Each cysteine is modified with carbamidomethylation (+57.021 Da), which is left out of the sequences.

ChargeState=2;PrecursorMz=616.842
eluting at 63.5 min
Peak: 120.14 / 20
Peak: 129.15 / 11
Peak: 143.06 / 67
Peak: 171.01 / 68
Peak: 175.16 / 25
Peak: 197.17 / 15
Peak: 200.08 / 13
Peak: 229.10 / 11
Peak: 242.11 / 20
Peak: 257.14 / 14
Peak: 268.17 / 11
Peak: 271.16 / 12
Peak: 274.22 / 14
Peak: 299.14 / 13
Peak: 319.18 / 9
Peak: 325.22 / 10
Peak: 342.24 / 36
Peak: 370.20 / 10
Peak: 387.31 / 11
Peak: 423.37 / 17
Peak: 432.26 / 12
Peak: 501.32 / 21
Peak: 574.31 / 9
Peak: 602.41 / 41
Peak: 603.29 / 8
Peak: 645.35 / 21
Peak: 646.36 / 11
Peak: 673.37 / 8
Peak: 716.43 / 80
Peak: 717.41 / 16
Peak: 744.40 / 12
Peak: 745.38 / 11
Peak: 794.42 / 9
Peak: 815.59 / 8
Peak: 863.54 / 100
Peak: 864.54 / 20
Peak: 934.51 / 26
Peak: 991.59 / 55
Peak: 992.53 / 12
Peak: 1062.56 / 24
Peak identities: 175.16 (y1); 274.22 (y2); 387.31 (y3); 501.32 (y4); 602.41 (y5); 716.43 (y6); 863.54 (y7); 432.26 (y7 2+); 934.51 (y8); 991.59 (y9); 1062.56 (y10); 171.01 (b2); 242.11 (b3); 299.14 (b4); 370.20 (b5); 257.14 (y2-NH3); 423.37 (y7-H2O 2+); 143.06 (a2); 271.16 (a4); 342.24 (a5); 120.14 (immonium F); 603.29 (y5 M+1); 717.41 (y6 M+1); 864.54 (y7 M+1); 992.53 (y9 M+1)
Possible identities:
1) GLAGAFNTNIVR, 99%
Modified residues: none; Precursor neutral mass: 1231.669 Da; Order taken from the database: G1-L2

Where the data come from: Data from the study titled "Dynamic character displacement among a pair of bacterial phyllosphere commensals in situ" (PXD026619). The study covers Rhizobium sp. Leaf68 and Sphingomonas sp. Leaf257. Two leaf commensal bacteria, Sphingomonas Leaf257 and Rhizobium Leaf68, were recovered from Arabidopsis phyllosphere after mono- or co-colonization and their proteomes compared. Growth on agar served as a reference to in planta conditions. The aim was to test whether co-occurrence shifts proteome allocation. Digested with trypsin. MS instrument: Orbitrap Fusion | fragmentation: HCD. Fragment masses are of low resolution, good to about 0.5 m/z.